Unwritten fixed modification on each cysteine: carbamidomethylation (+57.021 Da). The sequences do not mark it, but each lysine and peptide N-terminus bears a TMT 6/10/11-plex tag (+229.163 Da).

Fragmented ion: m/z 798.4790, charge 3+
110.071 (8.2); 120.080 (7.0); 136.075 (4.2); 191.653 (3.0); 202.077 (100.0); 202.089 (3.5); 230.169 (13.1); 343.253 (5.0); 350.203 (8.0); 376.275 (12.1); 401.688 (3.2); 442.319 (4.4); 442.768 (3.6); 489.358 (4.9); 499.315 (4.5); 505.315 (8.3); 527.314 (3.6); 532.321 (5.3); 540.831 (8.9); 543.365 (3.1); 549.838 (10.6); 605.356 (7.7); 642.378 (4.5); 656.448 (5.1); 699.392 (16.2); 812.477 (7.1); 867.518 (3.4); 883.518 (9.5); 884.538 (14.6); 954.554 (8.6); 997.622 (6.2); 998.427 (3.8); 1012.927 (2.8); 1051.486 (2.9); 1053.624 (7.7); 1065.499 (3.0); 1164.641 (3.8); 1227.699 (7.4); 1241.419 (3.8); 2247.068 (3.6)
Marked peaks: 376.275 is y1, 505.315 is y2, 642.378 is y3, 699.392 is y4, 350.203 is y4 2+, 812.477 is y5, 883.518 is y6, 954.554 is y7, 1053.624 is y8, 527.314 is y8 2+, 343.253 is b1, 442.319 is b2, 543.365 is b3, 656.448 is b4, 884.538 is b7, 997.622 is b8, 1227.699 is b10, 867.518 is b7-NH3, 110.071 is imm(H), 230.169 is intact tag
Matches:
1. IVTLNGGITEIVAALGHEK: confident
PTMs: only the fixed ones
Chemical formula: C102[13C]8H187N25[15N]2O31
Precursor mass error: +2.4 ppm
Explained intensity: 45%
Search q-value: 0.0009
Order not fixed by the main ion series: N5-G7, T9-E10

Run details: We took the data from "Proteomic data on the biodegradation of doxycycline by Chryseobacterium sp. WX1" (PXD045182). This sample is of Chryseobacterium sp. P567 origin. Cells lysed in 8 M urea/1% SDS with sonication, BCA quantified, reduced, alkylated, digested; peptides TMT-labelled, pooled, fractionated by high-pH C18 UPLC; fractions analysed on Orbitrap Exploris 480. Proteolysis was carried out with trypsin. Instrument: Orbitrap Exploris 480; fragmentation: HCD.